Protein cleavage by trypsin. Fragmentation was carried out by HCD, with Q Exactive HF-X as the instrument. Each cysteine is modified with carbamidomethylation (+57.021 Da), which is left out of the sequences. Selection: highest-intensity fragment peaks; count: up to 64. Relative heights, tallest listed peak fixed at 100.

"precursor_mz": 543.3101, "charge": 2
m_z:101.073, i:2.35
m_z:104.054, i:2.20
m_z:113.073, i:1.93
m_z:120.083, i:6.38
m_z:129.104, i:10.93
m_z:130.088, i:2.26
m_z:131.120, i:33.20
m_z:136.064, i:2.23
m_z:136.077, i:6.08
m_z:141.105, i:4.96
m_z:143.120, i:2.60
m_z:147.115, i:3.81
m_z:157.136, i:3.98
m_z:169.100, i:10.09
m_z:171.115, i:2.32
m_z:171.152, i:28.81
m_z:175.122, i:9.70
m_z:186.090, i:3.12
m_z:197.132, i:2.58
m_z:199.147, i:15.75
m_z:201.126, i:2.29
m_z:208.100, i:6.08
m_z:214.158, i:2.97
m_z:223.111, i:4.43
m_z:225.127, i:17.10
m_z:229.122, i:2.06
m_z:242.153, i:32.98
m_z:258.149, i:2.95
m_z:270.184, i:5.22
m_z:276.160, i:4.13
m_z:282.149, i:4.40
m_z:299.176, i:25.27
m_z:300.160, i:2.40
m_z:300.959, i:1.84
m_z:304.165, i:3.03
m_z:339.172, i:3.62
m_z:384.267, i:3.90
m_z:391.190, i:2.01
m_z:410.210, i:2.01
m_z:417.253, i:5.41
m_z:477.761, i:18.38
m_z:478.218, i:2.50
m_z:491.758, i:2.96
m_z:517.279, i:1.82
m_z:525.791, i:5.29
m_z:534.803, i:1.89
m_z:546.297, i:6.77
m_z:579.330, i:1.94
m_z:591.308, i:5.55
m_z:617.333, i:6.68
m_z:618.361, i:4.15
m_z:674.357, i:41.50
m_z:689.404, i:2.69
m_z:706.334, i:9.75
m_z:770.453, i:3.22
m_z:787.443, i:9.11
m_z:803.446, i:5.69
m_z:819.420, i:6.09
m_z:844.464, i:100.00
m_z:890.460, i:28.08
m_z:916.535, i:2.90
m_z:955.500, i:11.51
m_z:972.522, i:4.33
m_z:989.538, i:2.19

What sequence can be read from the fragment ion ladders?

Converting the precursor at m/z 543.3101 (2+) to neutral mass gives 1084.606 Da.

y series read C-terminus first; origin at water plus a proton (19.018):
y1 175.122: +156.104 = R
y2 304.165: +129.043 = E
y3 417.253: +113.088 = L/I
y4 546.297: +129.044 = E
y5 617.333: +71.036 = A
y6 674.357: +57.024 = G
y7 787.443: +113.086 = L/I
y8 844.464: +57.021 = G
y9 972.522: +128.058 = Q
How far from the last y ion to MH+? 113.09 = L/I

b-ion series, N-terminus onward, starting at 1.007 (a proton):
b2 242.153: +241.146 = a mass that would fit L/I + Q
b3 299.176: +57.023 = G

The matched sequence, LQGLGAEIER, has a theoretical mass of 1084.588 Da. Caveat: nothing in these steps tells L from I.

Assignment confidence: 99%
Fragment matches:
m/z 175.122: y1
m/z 304.165: y2
m/z 417.253: y3
m/z 546.297: y4
m/z 617.333: y5
m/z 674.357: y6
m/z 787.443: y7
m/z 844.464: y8
m/z 972.522: y9
m/z 242.153: b2
m/z 299.176: b3
m/z 955.500: y9-NH3
m/z 477.761: y9-H2O^2+
m/z 225.127: b2-NH3
m/z 282.149: b3-NH3
m/z 214.158: a2
m/z 143.120: internal GL-CO
m/z 171.115: internal GL
m/z 186.090: internal QG
m/z 101.073: imm Q